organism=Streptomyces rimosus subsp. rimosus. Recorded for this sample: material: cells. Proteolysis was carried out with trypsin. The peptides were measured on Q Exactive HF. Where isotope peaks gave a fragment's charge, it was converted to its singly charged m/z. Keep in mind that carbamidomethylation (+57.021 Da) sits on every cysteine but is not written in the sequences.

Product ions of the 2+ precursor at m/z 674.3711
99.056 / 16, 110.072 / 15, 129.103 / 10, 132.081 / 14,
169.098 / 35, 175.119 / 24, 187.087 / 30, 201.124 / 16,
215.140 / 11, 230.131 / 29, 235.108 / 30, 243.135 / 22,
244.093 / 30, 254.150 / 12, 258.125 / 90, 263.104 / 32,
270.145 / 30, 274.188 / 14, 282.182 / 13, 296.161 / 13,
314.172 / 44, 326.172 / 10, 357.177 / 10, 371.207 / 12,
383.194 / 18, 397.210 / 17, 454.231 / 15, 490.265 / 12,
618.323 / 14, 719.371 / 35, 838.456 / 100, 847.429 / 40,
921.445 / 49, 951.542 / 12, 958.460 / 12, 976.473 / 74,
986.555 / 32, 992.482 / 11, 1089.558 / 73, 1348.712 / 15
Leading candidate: DLPALPAGTTHVR, almost certain, 99%
Mods: none; Formula: C59H98N18O18; Monoisotopic mass: 1346.7306 Da; Precursor error: -2.2 ppm; Backbone bonds with an ion: 6 of 12; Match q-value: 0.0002; Species: Streptomyces rimosus; Measured neutral mass: 1346.728 Da; Order not fixed by the main ion series: D1-P3, A7-H11
Identified fragments: 838.456 is y8 | 175.119 is y1 | 397.210 is b4 | 201.124 is a2 | 110.072 is H immonium | 274.188 is y2 | 282.182 is LPA internal | 951.542 is y9 | 371.207 is y7++ | 326.172 is b3